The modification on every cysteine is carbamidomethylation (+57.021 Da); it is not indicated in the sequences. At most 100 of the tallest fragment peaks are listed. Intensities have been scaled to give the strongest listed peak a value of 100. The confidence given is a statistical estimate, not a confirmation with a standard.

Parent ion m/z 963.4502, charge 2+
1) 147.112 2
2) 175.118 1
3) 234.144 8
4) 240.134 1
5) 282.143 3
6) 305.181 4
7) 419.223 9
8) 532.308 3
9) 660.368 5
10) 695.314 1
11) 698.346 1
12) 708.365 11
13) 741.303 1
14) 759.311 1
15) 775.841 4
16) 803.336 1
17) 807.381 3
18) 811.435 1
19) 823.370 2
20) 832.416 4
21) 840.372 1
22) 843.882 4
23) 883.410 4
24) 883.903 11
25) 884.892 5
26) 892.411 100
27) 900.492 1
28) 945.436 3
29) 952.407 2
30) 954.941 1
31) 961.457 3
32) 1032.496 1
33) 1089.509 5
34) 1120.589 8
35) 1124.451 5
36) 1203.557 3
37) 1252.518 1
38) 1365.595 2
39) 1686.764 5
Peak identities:
147.112	y(1)
234.144	y(2)
305.181	y(3)
419.223	y(4)
532.308	y(5)
660.368	y(6)
832.416	y(8)
961.457	y(9)
1032.496	y(10)
1089.509	y(11)
1203.557	y(12)
1686.764	y(17)
843.882	y(17)++
892.411	y(18)++
240.134	b(3)
883.410	y(18)-H2O++
883.903	y(18)-NH3++
954.941	precursor-NH3++
282.143	PPS internal
Ranked matches: {"AAPPSGNQNGAEGDQINASK": "99%"}
Mods: none
Molecular formula: C77H124N26O32
Theoretical neutral mass: 1924.8875 Da
Precursor error: -0.9 ppm
Share of listed intensity explained: 76%
Backbone bonds with an ion: 13 of 19
Protein match: Heterogeneous nuclear ribonucleoprotein A/B (HNRNPAB, Q99729)
Residues: 44-63
Neutral mass: 1924.886 Da
Order taken from the database: P4-Q8, G13-D14

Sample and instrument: Material from Homo sapiens was analysed. Sample details: strain: K562; treatment: none (nuclear proteome); extract: nuclear extract, FASP digest; method: label-free, UPS2 spike-in. Ions fragmented via HCD.